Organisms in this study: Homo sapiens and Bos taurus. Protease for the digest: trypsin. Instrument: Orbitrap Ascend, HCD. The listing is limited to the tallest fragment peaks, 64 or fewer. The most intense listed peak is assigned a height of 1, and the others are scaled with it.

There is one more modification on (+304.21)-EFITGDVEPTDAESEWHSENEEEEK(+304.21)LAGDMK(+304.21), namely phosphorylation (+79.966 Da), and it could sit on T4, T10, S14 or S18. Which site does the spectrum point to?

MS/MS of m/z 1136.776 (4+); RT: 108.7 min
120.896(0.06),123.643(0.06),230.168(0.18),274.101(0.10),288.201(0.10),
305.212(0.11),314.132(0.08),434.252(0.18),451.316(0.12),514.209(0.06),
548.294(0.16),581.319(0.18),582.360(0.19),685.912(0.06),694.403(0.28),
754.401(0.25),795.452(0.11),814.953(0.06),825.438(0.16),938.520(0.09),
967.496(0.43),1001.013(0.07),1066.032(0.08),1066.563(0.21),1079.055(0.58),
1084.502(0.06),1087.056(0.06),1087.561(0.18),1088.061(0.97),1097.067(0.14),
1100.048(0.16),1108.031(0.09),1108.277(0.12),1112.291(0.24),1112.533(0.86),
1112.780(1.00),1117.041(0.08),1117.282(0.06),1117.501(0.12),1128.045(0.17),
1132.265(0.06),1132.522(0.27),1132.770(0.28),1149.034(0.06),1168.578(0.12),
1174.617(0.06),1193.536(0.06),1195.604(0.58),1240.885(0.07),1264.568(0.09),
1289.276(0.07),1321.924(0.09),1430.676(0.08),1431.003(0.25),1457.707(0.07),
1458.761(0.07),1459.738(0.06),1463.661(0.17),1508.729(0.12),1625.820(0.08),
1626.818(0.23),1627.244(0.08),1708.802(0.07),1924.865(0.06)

Answer: S18 ((+304.21)-EFITGDVEPTDAESEWHS(+79.97)ENEEEEK(+304.21)LAGDMK(+304.21)). S18 accounts for y14^2+ at 1149.034 and b15 at 1924.865, which S14 cannot do. Ion evidence (y14^2+ at 1149.034, b11 at 1508.729 and b13 at 1708.802) fits S18, not T10. b6 at 967.496, b7 at 1066.563 and b8 at 1195.604 will fit S18 but will not fit T4.

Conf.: almost certain, 99%
Peak labels:
ion	m/z
y1 +K(+304.21)	451.316
y2 +M	582.360
y4 +GD	754.401
y5 +A	825.438
y6 +L	938.520
y7^2+ +K(+304.21)	685.912
y9^2+ +EE	814.953
y12^2+ +NEE	1001.013
y14^2+ +S(+79.97)E	1149.034
y29^3+	1321.924
b1 +(+304.21)-E	434.252
b2 +F	581.319
b3 +I	694.403
b4 +T	795.452
b6 +GD	967.496
b7 +V	1066.563
b8 +E	1195.604
b11 +PTD	1508.729
b13 +AE	1708.802
b15 +SE	1924.865
y14-98^2+	1100.048
y15-98^2+	1168.578
precursor-18^4+	1132.265
precursor-17^4+	1132.522
int TGD	274.101
int PTD	314.132
int PTDAE	514.209
tag ion	305.212
precursor-17^4+ isotope	1132.770